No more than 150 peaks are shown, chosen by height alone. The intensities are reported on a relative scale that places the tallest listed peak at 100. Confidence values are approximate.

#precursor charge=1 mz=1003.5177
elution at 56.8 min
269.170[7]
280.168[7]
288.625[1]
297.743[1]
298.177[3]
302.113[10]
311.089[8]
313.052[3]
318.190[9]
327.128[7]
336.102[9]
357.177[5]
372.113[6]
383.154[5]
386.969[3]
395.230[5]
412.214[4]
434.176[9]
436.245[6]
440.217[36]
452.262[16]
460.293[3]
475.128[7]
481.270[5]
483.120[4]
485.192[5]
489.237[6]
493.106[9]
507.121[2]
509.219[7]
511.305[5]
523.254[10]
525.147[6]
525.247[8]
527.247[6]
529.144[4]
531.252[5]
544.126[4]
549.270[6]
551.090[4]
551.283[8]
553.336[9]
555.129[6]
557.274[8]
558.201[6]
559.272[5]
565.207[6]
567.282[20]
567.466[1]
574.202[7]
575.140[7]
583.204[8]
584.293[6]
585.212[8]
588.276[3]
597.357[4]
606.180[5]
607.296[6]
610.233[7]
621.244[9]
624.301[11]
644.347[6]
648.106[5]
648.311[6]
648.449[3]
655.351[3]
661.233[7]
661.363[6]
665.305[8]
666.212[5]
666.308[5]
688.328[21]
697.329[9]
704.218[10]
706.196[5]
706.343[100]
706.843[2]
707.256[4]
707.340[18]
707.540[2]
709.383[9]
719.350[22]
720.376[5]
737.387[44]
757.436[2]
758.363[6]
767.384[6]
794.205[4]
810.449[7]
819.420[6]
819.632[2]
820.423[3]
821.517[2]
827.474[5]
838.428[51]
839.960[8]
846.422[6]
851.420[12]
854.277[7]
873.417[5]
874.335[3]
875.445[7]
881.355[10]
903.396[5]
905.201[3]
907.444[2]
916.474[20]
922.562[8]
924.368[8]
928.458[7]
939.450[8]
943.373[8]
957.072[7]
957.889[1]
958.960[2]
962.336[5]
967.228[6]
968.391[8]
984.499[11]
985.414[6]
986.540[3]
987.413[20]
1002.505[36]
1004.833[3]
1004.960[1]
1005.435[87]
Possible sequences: {"SPLPGDGITF": 0.99}
Modified residues: none
Formula: C46H70N10O15
Precursor error: +8.2 ppm
Matched intensity: 34%
Bond coverage: 9 of 9
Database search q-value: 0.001
From protein: Probable palmitoyltransferase ZDHHC24 (ZDHHC24, Q6UX98)
Protein positions: 264-273
Species: Homo sapiens
Order not shown by the fragments: none
Fragment assignments: 706.343 y(7), 819.420 y(8), 916.474 y(9), 298.177 b(3), 395.230 b(4), 452.262 b(5), 567.282 b(6), 624.301 b(7), 737.387 b(8), 838.428 b(9), 688.328 y(7)-H2O, 549.270 b(6)-H2O, 709.383 a(8), 810.449 a(9), 327.128 PGDG internal, 440.217 PGDGI internal, 707.340 y(7) M+1, 820.423 y(8) M+1

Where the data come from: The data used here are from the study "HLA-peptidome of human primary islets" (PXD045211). The material is from Homo sapiens. Islets lysed by bead beating in IGEPAL buffer; HLA-I complexes immunoprecipitated with W6/32 beads, peptides acid-eluted, 5 kDa filtered, C18 cleaned; nanoElute Aurora C18 60 min gradient on timsTOF SCP, DDA-PASEF. Sample conditions: material: pancreatic islets; clinical group: non-diabetic donor; treatment: none (untreated); extract: HLA class I-bound peptides (W6/32 immunoprecipitation). No protease digestion was performed before the peptides were measured. Spectra were acquired on timsTOF SCP.